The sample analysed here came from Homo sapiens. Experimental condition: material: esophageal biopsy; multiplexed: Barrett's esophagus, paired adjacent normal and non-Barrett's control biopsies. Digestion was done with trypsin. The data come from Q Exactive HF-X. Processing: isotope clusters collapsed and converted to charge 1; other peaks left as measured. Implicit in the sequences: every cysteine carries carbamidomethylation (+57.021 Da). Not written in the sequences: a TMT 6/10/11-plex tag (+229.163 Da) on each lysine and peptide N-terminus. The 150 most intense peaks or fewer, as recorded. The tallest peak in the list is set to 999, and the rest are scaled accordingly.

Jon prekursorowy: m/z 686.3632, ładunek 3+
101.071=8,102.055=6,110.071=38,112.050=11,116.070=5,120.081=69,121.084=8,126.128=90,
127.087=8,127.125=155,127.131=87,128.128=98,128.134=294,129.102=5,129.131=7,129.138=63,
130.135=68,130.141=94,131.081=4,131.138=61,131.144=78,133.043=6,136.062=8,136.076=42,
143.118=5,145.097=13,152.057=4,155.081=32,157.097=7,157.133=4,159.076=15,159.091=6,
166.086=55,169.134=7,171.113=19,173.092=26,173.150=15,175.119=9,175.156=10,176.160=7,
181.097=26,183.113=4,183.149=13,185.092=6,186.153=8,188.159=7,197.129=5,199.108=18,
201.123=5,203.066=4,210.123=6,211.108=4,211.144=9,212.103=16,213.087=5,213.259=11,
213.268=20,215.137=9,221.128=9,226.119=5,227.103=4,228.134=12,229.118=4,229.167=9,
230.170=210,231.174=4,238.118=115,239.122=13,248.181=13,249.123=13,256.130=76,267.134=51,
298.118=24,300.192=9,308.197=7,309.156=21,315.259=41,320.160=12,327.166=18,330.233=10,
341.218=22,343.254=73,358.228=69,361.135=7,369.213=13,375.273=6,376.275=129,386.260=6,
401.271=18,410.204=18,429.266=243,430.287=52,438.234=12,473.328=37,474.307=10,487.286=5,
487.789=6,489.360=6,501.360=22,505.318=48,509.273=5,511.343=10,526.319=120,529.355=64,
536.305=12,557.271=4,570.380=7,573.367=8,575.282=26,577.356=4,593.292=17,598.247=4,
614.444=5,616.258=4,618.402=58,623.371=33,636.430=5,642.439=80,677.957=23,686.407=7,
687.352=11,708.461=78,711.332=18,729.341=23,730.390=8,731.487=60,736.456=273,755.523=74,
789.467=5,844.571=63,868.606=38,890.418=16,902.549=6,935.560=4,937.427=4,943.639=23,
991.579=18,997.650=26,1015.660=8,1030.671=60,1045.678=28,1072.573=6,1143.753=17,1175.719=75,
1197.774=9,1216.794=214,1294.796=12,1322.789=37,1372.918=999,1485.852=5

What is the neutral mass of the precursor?
2056.068 Da; that is (m/z − 1.00728) times 3.

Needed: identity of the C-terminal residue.
It is phenylalanine (F).

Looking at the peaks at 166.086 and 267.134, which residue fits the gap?
It works out to 101.048, which fits threonine (T) (residue mass 101.048).

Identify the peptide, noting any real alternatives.
QAPPLPTGLSASDPGTATF (prob. 99%)

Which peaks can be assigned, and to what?
Q immonium: 101.071
F immonium: 120.081
F immonium isotope: 121.084
reporter ion: 126.128
reporter ion: 127.125
reporter ion: 127.131
reporter ion: 128.128
reporter ion: 128.134
reporter ion: 129.131
reporter ion: 129.138
reporter ion: 130.135
reporter ion: 130.141
reporter ion: 131.138
reporter ion: 131.144
y1: 166.086
whole tag: 230.170
whole tag isotope: 231.174
internal PTG-H2O: 238.118
internal PTG-H2O isotope: 239.122
y2-H2O: 249.123
internal PTG: 256.130
y2: 267.134
internal PPL: 308.197
y3-H2O: 320.160
internal PGTA: 327.166
a1: 330.233
b1: 358.228
internal SASD: 361.135
internal LPTG: 369.213
a2: 401.271
b2: 429.266
b3: 526.319
y6-H2O: 575.282
y6: 593.292
b4: 623.371
a5: 708.461
b5: 736.456
b8: 991.579

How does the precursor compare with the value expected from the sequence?
The expected m/z is 686.3633, making the error -0.1 ppm.